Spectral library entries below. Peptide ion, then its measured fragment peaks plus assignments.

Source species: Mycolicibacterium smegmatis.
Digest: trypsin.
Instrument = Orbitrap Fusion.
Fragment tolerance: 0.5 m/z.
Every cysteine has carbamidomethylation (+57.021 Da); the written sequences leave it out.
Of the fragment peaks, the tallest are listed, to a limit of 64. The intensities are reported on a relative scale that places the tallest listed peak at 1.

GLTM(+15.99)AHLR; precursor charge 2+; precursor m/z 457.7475
• 129.1 — 0.05
• 143.2 — 1.00 [a2]
• 144.1 — 0.06
• 147.0 — 0.03
• 150.1 — 0.04
• 151.1 — 0.04
• 157.0 — 0.11 [y1-18]
• 167.0 — 0.05
• 170.4 — 0.03
• 171.2 — 0.22 [b2]
• 175.1 — 0.32 [y1]
• 176.0 — 0.04
• 185.2 — 0.09
• 209.1 — 0.08
• 210.1 — 0.03
• 213.2 — 0.06
• 214.0 — 0.06
• 215.2 — 0.06
• 226.2 — 0.05
• 227.1 — 0.05
• 228.2 — 0.03
• 229.2 — 0.03
• 231.2 — 0.07
• 244.1 — 0.03 [a3]
• 248.9 — 0.12 [y4^2+]
• 254.1 — 0.13 [b3-18]
• 272.2 — 0.09 [b3]
• 281.6 — 0.05
• 288.2 — 0.26 [y2]
• 290.3 — 0.13
• 303.2 — 0.05
• 321.9 — 0.12
• 331.8 — 0.16
• 340.8 — 0.35
• 363.8 — 0.10 [y6-18^2+]
• 372.8 — 0.28 [y6^2+]
• 393.2 — 0.05
• 401.4 — 0.04
• 408.2 — 0.12 [y3-17]
• 416.7 — 0.08
• 425.4 — 0.36 [y3]
• 426.4 — 0.09 [y3 isotope]
• 479.3 — 0.06 [y4-17]
• 496.3 — 0.69 [y4]
• 497.3 — 0.10 [y4 isotope]
• 506.4 — 0.07
• 531.3 — 0.07
• 552.3 — 0.04
• 562.3 — 0.05
• 563.3 — 0.04
• 579.3 — 0.38
• 580.4 — 0.08
• 636.3 — 0.04
• 637.4 — 0.04
• 643.4 — 0.12 [y5]
• 660.4 — 0.12
• 662.4 — 0.05
• 663.3 — 0.03
• 680.4 — 0.57
• 681.4 — 0.12
• 729.5 — 0.03
• 744.4 — 0.21 [y6]
• 745.4 — 0.06 [y6 isotope]
• 773.5 — 0.04
Est. probability: 0.99

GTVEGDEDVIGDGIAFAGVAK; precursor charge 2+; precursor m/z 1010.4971
• 129.2 — 0.40 [y1-18]
• 130.1 — 0.27
• 136.1 — 0.59
• 143.0 — 0.27
• 147.1 — 0.25 [y1]
• 159.1 — 0.29 [b2]
• 169.1 — 0.27
• 173.1 — 0.29
• 175.1 — 0.58
• 185.2 — 0.69
• 187.1 — 0.26
• 213.3 — 0.48
• 218.2 — 0.43 [y2]
• 219.2 — 0.24
• 227.2 — 0.23
• 229.1 — 0.34
• 230.2 — 0.39 [a3]
• 240.2 — 0.88 [b3-18]
• 241.2 — 0.27
• 284.1 — 0.25
• 288.2 — 0.31
• 343.2 — 0.28
• 345.0 — 0.36
• 357.1 — 0.35
• 371.1 — 0.29
• 374.4 — 0.43 [y4]
• 375.3 — 0.29
• 400.2 — 0.31
• 401.2 — 0.33
• 413.3 — 0.30
• 443.5 — 0.31
• 445.2 — 0.32 [y5]
• 446.3 — 0.35
• 453.3 — 0.29
• 496.1 — 0.28
• 516.3 — 0.25
• 546.2 — 0.24
• 592.3 — 0.45 [y6]
• 593.3 — 0.30
• 610.3 — 0.24
• 616.4 — 0.24
• 627.3 — 0.30
• 645.2 — 0.26
• 664.4 — 0.34
• 674.3 — 0.28
• 731.3 — 0.28
• 774.4 — 0.29
• 785.3 — 0.32 [b8-18]
• 823.7 — 0.25
• 833.4 — 0.31 [y9]
• 834.5 — 0.33
• 870.5 — 0.33
• 984.4 — 0.28
• 987.7 — 0.26
• 997.4 — 0.26 [b10-18]
• 1005.7 — 0.71 [y11]
• 1006.7 — 1.00
• 1007.6 — 0.60
• 1046.5 — 0.24
• 1119.0 — 0.37 [y12]
• 1119.7 — 0.53
• 1120.5 — 0.28
• 1121.5 — 0.26
• 1225.9 — 0.27
Est. probability: 0.99

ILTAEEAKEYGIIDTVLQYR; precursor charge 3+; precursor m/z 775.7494
• 129.1 — 0.31
• 130.2 — 0.18
• 136.1 — 0.16 [immonium Y]
• 147.1 — 0.28
• 157.1 — 0.16 [y1-18]
• 173.1 — 0.36
• 175.2 — 0.38 [y1]
• 185.1 — 0.27
• 199.2 — 1.00 [a2]
• 200.2 — 0.22
• 201.1 — 0.19
• 227.2 — 0.52 [b2]
• 284.2 — 0.32
• 289.1 — 0.16
• 302.2 — 0.22
• 311.3 — 0.15
• 329.2 — 0.15
• 330.2 — 0.16
• 338.2 — 0.18 [y2]
• 361.2 — 0.33
• 418.1 — 0.85
• 430.4 — 0.16
• 431.2 — 0.26
• 446.1 — 0.30
• 449.1 — 0.40
• 466.2 — 0.24 [y3]
• 492.2 — 0.15
• 515.2 — 0.35
• 533.2 — 0.32
• 548.3 — 0.51
• 579.3 — 0.77 [y4]
• 580.3 — 0.30 [y4 isotope]
• 640.2 — 0.16
• 656.2 — 0.16
• 671.5 — 0.16
• 678.3 — 0.17 [y5]
• 679.4 — 0.15
• 735.8 — 0.16 [y12^2+]
• 742.1 — 0.16
• 779.4 — 0.53 [y6]
• 780.5 — 0.38
• 848.3 — 0.28
• 865.4 — 0.25
• 894.5 — 0.63 [y7]
• 895.5 — 0.39 [y7 isotope]
• 896.4 — 0.16
• 903.9 — 0.15
• 905.4 — 0.60
• 906.5 — 0.19
• 970.3 — 0.35
• 971.0 — 0.37
• 1007.6 — 0.39 [y8]
• 1008.6 — 0.26 [y8 isotope]
• 1018.5 — 0.22
• 1020.5 — 0.19
• 1035.1 — 0.17
• 1050.0 — 0.24 [y18^2+]
• 1105.7 — 0.35
• 1106.6 — 0.45 [y19^2+]
• 1177.8 — 0.18 [y10]
• 1178.6 — 0.18
• 1205.6 — 0.22 [b11]
• 1321.7 — 0.15
• 1340.7 — 0.26 [y11]
Est. probability: 0.99

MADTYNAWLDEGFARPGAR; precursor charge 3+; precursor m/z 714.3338
• 120.2 — 0.32 [immonium F]
• 129.1 — 0.52
• 130.1 — 0.78
• 136.1 — 0.80 [immonium Y]
• 143.2 — 0.24
• 157.0 — 0.20 [y1-18]
• 159.1 — 0.50 [immonium W]
• 173.2 — 0.24
• 186.1 — 0.18
• 187.1 — 0.90
• 192.9 — 0.21
• 201.2 — 0.20
• 203.1 — 0.41 [b2]
• 215.1 — 0.20
• 221.1 — 0.20
• 232.3 — 0.23
• 233.2 — 0.20
• 244.1 — 0.22
• 246.2 — 0.21 [y2]
• 247.0 — 0.21
• 249.0 — 0.27
• 250.1 — 0.38
• 258.2 — 0.26
• 272.2 — 0.27
• 278.1 — 0.23
• 289.2 — 0.22
• 318.1 — 0.22 [b3]
• 332.2 — 0.19
• 347.2 — 0.45
• 356.9 — 0.18
• 372.2 — 0.28
• 400.2 — 0.26 [y4]
• 416.4 — 0.54 [y8^2+]
• 418.6 — 0.26
• 430.5 — 0.23
• 437.0 — 0.22
• 465.4 — 0.25
• 480.9 — 1.00 [y9^2+]
• 498.4 — 0.22
• 538.7 — 0.21 [y10^2+]
• 565.2 — 0.29
• 584.3 — 0.19
• 599.3 — 0.21
• 603.0 — 0.19
• 626.1 — 0.18
• 640.4 — 0.25
• 653.4 — 0.22
• 688.0 — 0.76 [y12^2+]
• 689.1 — 0.23
• 705.7 — 0.25
• 723.4 — 0.62 [y13^2+]
• 772.5 — 0.22
• 804.3 — 0.23
• 862.5 — 0.34
• 912.6 — 0.60 [y16^2+]
• 913.5 — 0.19
• 930.5 — 0.21
• 951.5 — 0.19
• 970.5 — 0.33 [y17^2+]
• 1058.6 — 0.24
• 1064.7 — 0.18
• 1135.8 — 0.19
• 1152.5 — 0.26
• 1178.7 — 0.45
Est. probability: 0.99

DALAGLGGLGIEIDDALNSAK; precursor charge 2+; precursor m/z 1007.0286
• 129.1 — 0.25 [y1-18]
• 136.1 — 0.15
• 143.0 — 0.14
• 157.1 — 0.19
• 159.1 — 0.37 [a2]
• 171.2 — 0.18
• 175.2 — 0.24
• 183.1 — 0.19
• 185.1 — 0.35
• 187.1 — 0.60 [b2]
• 201.1 — 0.16 [y2-17]
• 213.1 — 0.21
• 218.2 — 0.17 [y2]
• 228.2 — 0.21
• 242.2 — 0.23
• 243.2 — 0.16
• 244.1 — 0.24
• 246.2 — 0.29
• 249.1 — 0.22
• 255.1 — 0.31
• 285.3 — 0.28
• 300.2 — 0.91 [b3]
• 311.2 — 0.23
• 315.2 — 0.43
• 341.2 — 0.28
• 357.2 — 0.37
• 368.2 — 0.61
• 369.2 — 0.27
• 370.2 — 0.43
• 371.2 — 0.29 [b4]
• 400.3 — 0.51 [a5]
• 419.3 — 0.77 [y4]
• 425.2 — 0.28
• 428.2 — 0.79 [b5]
• 439.3 — 0.33
• 440.3 — 0.28
• 441.4 — 0.24
• 455.2 — 0.26
• 496.3 — 0.45
• 509.5 — 0.22
• 513.3 — 0.25 [a6]
• 532.3 — 0.31 [y5]
• 541.3 — 0.22 [b6]
• 544.3 — 0.18
• 580.3 — 0.17 [b7-18]
• 598.3 — 0.16 [b7]
• 603.3 — 0.52 [y6]
• 604.3 — 0.15 [y6 isotope]
• 637.3 — 0.26 [b8-18]
• 655.3 — 0.28 [b8]
• 657.4 — 0.14
• 714.3 — 0.15
• 718.3 — 0.48 [y7]
• 768.3 — 0.17
• 833.4 — 0.35 [y8]
• 834.4 — 0.19 [y8 isotope]
• 901.3 — 0.15
• 946.5 — 0.48 [y9]
• 1075.6 — 0.71 [y10]
• 1076.6 — 0.21 [y10 isotope]
• 1188.6 — 0.34 [y11]
• 1245.7 — 1.00 [y12]
• 1246.7 — 0.34 [y12 isotope]
• 1472.8 — 0.18 [y15]
Est. probability: 0.99